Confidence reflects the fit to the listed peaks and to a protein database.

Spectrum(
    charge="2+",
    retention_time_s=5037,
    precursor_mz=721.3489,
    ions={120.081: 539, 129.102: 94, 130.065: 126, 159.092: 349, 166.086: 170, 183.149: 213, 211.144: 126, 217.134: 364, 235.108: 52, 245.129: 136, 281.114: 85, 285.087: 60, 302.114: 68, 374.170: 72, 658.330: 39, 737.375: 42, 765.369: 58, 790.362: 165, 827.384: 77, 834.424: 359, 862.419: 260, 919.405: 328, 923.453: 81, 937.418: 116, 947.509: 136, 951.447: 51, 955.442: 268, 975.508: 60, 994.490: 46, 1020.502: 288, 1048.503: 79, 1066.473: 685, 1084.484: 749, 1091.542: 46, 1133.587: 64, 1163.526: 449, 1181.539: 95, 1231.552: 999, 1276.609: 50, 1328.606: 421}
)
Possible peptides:
#1 LPFEQRGFWDF | 0.99
Monoisotopic mass: 1440.6826 Da
Mass error: +0.4 ppm
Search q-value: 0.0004
From protein: Biglycan (BGN, P21810)
Protein's organism: Homo sapiens
Order not shown by the fragments: R6-F8
Peak labels: immonium F at 120.081 | immonium W at 159.092 | y1 at 166.086 | a2 at 183.149 | b2 at 211.144 | int PF-CO at 217.134 | int PF at 245.129 | y2 at 281.114 | int WD at 302.114 | int PFE at 374.170 | int PFEQR at 658.330 | y6 at 827.384 | a8 at 947.509 | y7 at 955.442 | b8 at 975.508 | y8-H2O at 1066.473 | y8 at 1084.484 | y9 at 1231.552 | b10 at 1276.609 | y10 at 1328.606

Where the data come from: Derived from Homo sapiens. The sample: material: lung tumor tissue; clinical group: non-small cell lung carcinoma; extract: MHC class I immunoprecipitation (W6/32), eluted peptides. No protease step here; the peptides were measured undigested. Acquisition was done on orbitrap.